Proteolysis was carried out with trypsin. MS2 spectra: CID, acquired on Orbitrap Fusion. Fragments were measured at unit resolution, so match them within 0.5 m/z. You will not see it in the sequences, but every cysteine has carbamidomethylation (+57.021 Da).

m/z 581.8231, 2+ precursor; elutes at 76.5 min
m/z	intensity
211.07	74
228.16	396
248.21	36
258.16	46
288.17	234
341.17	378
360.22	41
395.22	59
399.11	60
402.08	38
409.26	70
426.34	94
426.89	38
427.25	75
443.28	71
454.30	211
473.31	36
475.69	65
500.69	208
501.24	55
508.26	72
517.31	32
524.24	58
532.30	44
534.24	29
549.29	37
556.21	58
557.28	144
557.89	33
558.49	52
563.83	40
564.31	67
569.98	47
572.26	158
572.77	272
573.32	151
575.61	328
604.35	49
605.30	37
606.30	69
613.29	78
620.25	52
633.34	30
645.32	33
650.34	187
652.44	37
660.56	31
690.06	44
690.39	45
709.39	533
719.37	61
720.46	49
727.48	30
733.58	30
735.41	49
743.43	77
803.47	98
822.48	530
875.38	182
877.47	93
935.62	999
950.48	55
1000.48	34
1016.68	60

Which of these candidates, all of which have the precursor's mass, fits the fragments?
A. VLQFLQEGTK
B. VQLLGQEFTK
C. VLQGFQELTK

Chosen: B (VQLLGQEFTK).

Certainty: 99%
Fragment matches: 935.62 y8; 709.39 y6; 822.48 y7; 228.16 b2; 341.17 b3; 572.77 precursor-H2O++; 454.30 b4; 426.34 a4; 211.07 b2-NH3; 1016.68 b9; 395.22 y3; 524.24 y4; 532.30 y9++; 652.44 y5; 248.21 y2